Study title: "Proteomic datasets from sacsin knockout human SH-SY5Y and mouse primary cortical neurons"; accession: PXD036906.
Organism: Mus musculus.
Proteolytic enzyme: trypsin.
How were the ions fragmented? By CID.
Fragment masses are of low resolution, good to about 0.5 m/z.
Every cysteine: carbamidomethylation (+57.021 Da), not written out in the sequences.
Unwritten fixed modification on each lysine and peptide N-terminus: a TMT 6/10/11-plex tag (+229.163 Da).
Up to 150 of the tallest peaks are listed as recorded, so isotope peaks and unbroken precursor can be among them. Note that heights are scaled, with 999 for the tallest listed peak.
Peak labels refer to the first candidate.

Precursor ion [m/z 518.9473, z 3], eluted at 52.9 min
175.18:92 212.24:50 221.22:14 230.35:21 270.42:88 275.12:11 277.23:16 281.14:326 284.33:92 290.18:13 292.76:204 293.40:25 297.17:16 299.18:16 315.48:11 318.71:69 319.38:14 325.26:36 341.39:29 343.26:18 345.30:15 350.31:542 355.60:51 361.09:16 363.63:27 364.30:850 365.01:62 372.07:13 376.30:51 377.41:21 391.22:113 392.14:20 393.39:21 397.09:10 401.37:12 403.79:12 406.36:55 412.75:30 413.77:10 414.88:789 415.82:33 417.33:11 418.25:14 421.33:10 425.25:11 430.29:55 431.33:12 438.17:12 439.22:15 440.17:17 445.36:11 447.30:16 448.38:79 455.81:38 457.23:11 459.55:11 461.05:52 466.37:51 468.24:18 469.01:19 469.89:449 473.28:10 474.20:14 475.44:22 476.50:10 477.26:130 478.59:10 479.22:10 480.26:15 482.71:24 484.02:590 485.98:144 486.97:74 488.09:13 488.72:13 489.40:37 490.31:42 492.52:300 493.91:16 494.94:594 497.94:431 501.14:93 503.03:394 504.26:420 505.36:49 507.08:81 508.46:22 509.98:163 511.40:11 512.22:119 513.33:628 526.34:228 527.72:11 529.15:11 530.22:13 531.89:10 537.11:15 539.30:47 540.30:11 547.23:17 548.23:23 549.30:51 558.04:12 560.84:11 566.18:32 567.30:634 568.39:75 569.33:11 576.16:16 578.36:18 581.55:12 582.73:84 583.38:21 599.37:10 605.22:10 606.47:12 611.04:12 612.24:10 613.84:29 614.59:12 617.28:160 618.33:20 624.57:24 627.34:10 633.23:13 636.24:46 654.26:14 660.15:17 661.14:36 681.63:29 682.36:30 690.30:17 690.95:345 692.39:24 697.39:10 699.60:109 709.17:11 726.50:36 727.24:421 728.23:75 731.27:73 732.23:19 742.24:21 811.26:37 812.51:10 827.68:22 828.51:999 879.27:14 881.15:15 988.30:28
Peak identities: 175.18: y1, 391.22: y3, 504.26: y4, 617.28: y5, 731.27: y6, 828.51: y7, 414.88: y7²⁺, 494.94: y8²⁺, 430.29: b2, 567.30: b3, 284.33: b3²⁺, 727.24: b4, 364.30: b4²⁺, 412.75: b5²⁺, 469.89: b6²⁺, 526.34: b7²⁺, 582.73: b8²⁺, 690.95: b10²⁺, 549.30: b3-H2O, 539.30: a3, 513.33: precursor-H2O³⁺, 392.14: y3+i, 431.33: b2+i, 505.36: y4+i, 568.39: b3+i, 618.33: y5+i, 728.23: b4+i, 732.23: y6+i
Best match: ISHCPNILTDR
Assignment confidence: 0.99
PTMs: only the fixed ones | Theoretical neutral mass: 1553.8187 Da | Error: +0.9 ppm | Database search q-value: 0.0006 | Protein: F-box only protein 41 (Fbxo41, Q6NS60) | Residues: 662-672 | Taxon: Mus musculus